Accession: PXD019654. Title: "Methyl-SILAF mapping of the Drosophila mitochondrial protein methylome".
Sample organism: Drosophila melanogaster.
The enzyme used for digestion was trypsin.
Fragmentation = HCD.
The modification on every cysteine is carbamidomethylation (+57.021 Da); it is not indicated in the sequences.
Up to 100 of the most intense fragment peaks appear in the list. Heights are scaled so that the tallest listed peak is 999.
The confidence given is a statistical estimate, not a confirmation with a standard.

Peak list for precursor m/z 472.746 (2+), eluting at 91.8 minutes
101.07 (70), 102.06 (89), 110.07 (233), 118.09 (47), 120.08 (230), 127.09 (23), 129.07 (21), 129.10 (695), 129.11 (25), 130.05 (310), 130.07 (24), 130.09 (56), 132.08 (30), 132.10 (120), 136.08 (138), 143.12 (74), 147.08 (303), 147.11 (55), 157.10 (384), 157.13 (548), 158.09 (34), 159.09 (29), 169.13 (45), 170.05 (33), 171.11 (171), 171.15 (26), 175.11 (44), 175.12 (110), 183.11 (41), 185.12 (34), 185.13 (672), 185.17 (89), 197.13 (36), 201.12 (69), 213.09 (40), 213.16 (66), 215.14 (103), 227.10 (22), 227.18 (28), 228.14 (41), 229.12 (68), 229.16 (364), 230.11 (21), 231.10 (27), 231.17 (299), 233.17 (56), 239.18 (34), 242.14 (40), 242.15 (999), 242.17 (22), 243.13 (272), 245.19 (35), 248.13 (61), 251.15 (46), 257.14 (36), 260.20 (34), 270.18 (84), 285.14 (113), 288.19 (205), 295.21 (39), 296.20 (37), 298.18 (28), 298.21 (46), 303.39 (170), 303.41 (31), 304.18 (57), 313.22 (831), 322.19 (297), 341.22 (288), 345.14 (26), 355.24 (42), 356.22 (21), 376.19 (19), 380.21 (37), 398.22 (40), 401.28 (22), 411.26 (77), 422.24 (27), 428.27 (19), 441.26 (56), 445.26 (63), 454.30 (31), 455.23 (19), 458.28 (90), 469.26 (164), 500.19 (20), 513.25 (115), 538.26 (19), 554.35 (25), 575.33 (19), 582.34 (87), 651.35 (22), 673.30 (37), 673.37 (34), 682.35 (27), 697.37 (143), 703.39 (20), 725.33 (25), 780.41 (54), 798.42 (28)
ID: ALHFLDTQ [firm]
Formula: C43H65N11O13
Cleavages seen: 6 of 7
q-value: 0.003
Order taken from the database: A1-L2
Assignments:
  101.07 immonium Q
  110.07 immonium H
  120.08 immonium F
  129.07 y1-H2O+
  130.05 y1-NH3+
  147.08 y1+
  157.13 a2+
  185.13 b2+
  230.11 y2-H2O+
  231.10 y2-NH3+
  248.13 y2+
  304.18 b3-H2O+
  322.19 b3+
  345.14 y3-H2O+
  376.19 internal FLD
  398.22 internal LHF
  441.26 a4+
  469.26 b4+
  513.25 internal HFLD
  554.35 a5+
  582.34 b5+
  697.37 b6+
  780.41 b7-H2O+
  798.42 b7+